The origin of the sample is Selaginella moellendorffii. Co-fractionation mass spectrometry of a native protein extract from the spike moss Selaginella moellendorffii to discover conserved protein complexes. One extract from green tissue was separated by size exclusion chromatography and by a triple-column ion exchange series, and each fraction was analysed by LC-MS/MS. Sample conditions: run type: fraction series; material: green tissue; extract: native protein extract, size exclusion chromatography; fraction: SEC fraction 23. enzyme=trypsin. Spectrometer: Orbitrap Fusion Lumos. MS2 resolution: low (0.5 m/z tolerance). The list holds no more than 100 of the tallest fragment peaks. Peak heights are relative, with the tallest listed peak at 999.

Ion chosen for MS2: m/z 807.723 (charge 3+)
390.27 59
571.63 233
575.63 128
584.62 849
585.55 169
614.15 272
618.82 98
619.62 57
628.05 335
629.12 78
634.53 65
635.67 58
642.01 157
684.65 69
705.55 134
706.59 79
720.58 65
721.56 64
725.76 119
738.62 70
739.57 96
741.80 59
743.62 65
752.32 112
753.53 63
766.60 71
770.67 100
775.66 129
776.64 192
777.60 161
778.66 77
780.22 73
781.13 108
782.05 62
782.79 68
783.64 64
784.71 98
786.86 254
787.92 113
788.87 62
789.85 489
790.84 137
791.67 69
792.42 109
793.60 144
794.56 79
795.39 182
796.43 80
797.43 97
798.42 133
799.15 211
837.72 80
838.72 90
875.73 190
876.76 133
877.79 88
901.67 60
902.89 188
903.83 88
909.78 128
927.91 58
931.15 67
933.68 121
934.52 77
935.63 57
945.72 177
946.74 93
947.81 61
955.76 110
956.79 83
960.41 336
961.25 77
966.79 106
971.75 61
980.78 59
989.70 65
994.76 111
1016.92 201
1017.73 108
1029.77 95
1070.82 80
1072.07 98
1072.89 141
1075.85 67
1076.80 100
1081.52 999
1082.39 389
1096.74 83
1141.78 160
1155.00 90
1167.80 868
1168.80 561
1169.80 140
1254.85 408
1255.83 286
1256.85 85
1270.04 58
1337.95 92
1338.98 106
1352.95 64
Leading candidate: LM[+15.9949]EIDSEHLGIPDTEYQSSIK - 99%
Calculated monoisotopic mass: 2420.1417 Da
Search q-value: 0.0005
Order not shown by the fragments: M2-E3, E7-H8, E15-Q17, S18-K21
Peak assignments: b3 390.27, b10(2+) 571.63, y10(2+) 584.62, b11(2+) 628.05, b6 705.55, b6 M+1 706.59, b14-H2O(2+) 775.66, b14(2+) 784.71, y16(2+) 902.89, y8 955.76, y8 M+1 956.79, y17(2+) 960.41, b8 971.75, b17(2+) 994.76, y18(2+) 1016.92, y9 1070.82, y19(2+) or b19(2+) 1081.52, b10 1141.78, y20(2+) 1155.00, y10 1167.80, y10 M+1 1168.80, b11 1254.85, b11 M+1 1255.83, y12 1337.95